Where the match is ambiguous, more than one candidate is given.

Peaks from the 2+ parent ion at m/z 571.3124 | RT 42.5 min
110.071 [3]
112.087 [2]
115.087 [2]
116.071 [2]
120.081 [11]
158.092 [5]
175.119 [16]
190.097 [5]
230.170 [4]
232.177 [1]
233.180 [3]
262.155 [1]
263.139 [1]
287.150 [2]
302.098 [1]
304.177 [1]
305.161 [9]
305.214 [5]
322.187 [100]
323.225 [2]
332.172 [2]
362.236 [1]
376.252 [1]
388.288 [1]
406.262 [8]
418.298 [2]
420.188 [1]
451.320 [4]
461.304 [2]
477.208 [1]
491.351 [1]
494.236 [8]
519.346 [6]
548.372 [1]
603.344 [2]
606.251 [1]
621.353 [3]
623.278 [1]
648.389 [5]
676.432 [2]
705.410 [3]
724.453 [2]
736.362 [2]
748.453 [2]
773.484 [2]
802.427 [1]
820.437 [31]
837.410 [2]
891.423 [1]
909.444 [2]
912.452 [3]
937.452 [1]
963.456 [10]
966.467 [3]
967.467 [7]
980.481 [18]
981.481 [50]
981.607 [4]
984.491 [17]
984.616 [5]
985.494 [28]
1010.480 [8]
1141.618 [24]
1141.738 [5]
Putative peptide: (tmtpro)-TIEGDFR
Confidence in the match: firm, 99%
Other candidates: n/a
Formula: C44[13C]7H81N11[15N]2O16 | Calculated mass: 1140.6100 Da | Precursor mass error: +0.2 ppm | Intensity explained: 53% | Order taken from the database: none
Assigned peaks:
y(1): 175.119
y(2): 322.187
y(4): 494.236
y(5): 623.278
y(6): 736.362
b(1): 406.262
b(2): 519.346
b(3): 648.389
b(4): 705.410
b(5): 820.437
y(1)-NH3: 158.092
y(2)-H2O: 304.177
y(2)-NH3: 305.161
y(3)-NH3: 420.188
y(4)-NH3: 477.208
y(5)-NH3: 606.251
b(5)-H2O: 802.427
a(2): 491.351
p: 1141.618
internal EGD: 302.098
imm R-NH3: 112.087
imm F: 120.081
tag ion: 305.214

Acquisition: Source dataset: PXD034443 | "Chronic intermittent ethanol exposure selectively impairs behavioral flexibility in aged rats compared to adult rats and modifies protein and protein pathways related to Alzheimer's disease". Sample: Rattus norvegicus. The sample: material: hippocampus; time: aged (70 weeks old at start); tmt mix: ethanol gavage and water gavage rats; fraction: 15. Digestion enzyme: trypsin. Mass spectrometer used: Q Exactive HF.